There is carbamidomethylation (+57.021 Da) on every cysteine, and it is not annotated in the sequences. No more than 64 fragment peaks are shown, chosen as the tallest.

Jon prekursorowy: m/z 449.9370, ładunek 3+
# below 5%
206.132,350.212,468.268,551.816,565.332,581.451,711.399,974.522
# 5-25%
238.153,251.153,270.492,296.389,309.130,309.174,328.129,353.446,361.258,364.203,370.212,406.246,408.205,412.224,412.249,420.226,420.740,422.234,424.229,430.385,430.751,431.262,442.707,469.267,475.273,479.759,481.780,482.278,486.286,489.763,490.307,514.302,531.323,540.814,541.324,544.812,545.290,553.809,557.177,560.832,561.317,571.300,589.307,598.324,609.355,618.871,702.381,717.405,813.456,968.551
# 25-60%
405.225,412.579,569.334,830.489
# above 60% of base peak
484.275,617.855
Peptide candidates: {"LPGLHIWRVEK": "high, 99%"}
Modifications: none
Molecular formula: C64H102N18O14
Mass error: +5.1 ppm
Share of listed intensity explained: 41%
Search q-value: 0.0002
Measured neutral mass: 1346.789 Da
Stretches of unproven order: R8-K11
Ion assignments: [(405.225, "internal-PGLH"), (475.273, "y7-H2O^2"), (484.275, "y7^2"), (514.302, "y4-NH3"), (531.323, "y4"), (540.814, "y8^2"), (569.334, "y9^2"), (571.300, "internal-WRVE"), (617.855, "y10^2"), (717.405, "y5"), (813.456, "y6-NH3"), (830.489, "y6")]

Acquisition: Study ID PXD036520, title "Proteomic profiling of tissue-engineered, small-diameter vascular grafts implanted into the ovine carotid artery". Species: Ovis aries. Digestion of the proteins employed trypsin. Measured on timsTOF Pro.